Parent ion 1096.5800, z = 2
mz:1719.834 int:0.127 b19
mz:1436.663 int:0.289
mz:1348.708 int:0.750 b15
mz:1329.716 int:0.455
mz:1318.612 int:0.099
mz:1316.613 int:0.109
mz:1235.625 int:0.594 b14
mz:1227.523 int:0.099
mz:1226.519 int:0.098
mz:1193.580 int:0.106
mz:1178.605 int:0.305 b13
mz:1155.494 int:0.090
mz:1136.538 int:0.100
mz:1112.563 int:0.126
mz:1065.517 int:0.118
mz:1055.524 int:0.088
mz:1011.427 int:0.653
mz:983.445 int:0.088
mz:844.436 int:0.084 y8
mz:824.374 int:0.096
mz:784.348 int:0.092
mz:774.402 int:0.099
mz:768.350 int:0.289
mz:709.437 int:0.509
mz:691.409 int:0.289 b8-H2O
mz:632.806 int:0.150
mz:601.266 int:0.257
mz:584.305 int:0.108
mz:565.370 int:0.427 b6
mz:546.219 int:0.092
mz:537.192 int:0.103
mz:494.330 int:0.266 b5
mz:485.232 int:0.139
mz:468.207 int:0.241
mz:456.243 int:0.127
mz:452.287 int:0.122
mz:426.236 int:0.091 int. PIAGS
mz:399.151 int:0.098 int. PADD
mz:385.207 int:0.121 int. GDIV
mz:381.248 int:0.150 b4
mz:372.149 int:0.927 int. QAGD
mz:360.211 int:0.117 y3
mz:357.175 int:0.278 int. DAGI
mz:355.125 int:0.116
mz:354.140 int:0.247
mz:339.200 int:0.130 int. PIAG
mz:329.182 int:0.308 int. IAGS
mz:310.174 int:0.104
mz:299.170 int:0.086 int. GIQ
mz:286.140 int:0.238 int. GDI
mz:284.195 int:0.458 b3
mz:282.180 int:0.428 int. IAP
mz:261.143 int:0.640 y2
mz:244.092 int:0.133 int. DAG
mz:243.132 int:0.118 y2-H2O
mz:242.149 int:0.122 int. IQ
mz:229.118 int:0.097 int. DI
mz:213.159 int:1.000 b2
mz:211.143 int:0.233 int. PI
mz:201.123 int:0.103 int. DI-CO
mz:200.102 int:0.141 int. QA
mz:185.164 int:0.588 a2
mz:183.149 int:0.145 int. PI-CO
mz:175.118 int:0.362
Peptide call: VIAPIAGSPADDAGIQAGDIVLE, probability 0.99
Theoretical neutral mass: 2191.1372 Da
Precursor error: +3.7 ppm
Intensity explained: 62%
Order not shown by the fragments: V1-I2, G7-A13, Q16-D19, L22-E23

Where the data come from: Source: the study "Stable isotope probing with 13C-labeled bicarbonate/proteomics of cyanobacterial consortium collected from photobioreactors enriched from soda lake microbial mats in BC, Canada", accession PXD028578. The sample is from Phormidium sp. OSCR. Sample details: material: cell pellet; treatment: 13C-bicarbonate (2% 13C); setting: stirred photobioreactor, 16:8 h light:dark. Digest: trypsin. Run on Q Exactive, fragmented with HCD.